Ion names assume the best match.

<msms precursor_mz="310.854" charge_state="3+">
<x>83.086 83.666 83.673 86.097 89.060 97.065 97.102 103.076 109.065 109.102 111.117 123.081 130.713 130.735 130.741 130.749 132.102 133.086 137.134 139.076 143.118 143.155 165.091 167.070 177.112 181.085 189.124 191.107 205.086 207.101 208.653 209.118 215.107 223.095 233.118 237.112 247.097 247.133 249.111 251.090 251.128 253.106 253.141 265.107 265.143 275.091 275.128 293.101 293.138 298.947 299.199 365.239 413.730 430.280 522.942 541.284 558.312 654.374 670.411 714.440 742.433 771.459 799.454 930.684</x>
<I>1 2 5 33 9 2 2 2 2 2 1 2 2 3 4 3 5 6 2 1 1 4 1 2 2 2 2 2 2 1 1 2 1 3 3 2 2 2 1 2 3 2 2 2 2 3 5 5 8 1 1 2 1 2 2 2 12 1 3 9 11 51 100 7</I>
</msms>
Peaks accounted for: 86.10 L/I immonium | 132.10 y1 | 189.12 y2 | 541.28 b5-NH3 | 558.31 b5 | 654.37 b6-NH3 | 714.44 a7 | 742.43 b7 | 771.46 a8 | 799.45 b8
Plausible peptides:
#1 GRTSRIAGL	80%

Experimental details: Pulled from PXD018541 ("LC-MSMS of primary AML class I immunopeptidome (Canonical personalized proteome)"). The sample was obtained from Homo sapiens. Sample conditions: material: xenograft tumor from NSG mouse; clinical group: acute myeloid leukemia; extract: MHC class I peptides. The workflow contained no protease digestion step. Mass spectrometer used: Q Exactive HF.